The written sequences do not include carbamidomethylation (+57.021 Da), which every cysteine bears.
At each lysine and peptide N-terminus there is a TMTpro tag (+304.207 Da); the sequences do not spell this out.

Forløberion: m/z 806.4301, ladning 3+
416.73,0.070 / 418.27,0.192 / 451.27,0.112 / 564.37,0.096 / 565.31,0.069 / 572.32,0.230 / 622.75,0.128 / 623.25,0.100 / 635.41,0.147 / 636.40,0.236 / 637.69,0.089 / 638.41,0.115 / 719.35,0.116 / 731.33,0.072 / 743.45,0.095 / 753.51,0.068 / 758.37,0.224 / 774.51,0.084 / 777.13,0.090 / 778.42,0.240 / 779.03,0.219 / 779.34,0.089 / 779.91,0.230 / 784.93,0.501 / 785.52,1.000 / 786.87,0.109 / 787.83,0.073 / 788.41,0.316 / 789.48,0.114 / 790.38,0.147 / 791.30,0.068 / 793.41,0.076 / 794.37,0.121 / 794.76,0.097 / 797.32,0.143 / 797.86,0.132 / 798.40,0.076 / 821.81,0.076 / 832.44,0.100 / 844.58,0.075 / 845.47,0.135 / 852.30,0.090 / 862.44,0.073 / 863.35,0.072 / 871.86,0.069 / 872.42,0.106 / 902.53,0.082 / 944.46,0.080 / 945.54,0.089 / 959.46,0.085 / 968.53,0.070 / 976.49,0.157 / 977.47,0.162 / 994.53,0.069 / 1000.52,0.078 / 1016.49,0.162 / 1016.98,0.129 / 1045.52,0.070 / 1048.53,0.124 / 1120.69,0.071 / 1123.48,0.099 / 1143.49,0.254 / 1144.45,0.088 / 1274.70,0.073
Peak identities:
636.40: y5
852.30: y7
1143.49: y10
622.75: y11++
793.41: y14++
1000.52: y18++
418.27: b1
719.35: b4
832.44: b5
416.73: b5++
945.54: b6
1274.70: b9
774.51: b12-H2O++
572.32: b3 or y10++
1144.45: y10 isotope
Assignment: IPGM(+15.99)LIIDTPGHESFSNLR
Confidence in the match: probable
Mods: oxidation on M4
Formula: C101[13C]7H174N26[15N]2O32S
Error: -2.5 ppm
Explained intensity: 22%
Cleavages seen: 8 of 18
Protein: Eukaryotic translation initiation factor 5B (EIF5B, O60841)
Residues: 695-713
Taxon: Homo sapiens
Measured neutral mass: 2416.268 Da
Order taken from the database: P2-M4, I7-D8, P10-H12, E13-S14, F15-R19

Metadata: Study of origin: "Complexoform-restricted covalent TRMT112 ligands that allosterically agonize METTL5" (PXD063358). Organism(s): Homo sapiens. Conditions of this sample: strain: Ramos; material: cells; extract: streptavidin enrichment of probe-labelled proteins (protein-directed ABPP); method: TMT multiplex, MS3, Orbitrap; multiplexed conditions: DMSO or competitors FWG-1A, FWG-1B, FWG-2A, FWG-2B (50 µM, 3 h) followed by alkyne probes FWG-3A, FWG-3B, FWG-4A, FWG-4B (10 µM, 1 h); fraction: 08. Protease used: trypsin. Fragmented by CID. Low-resolution MS/MS; allow 0.5 m/z on fragment masses.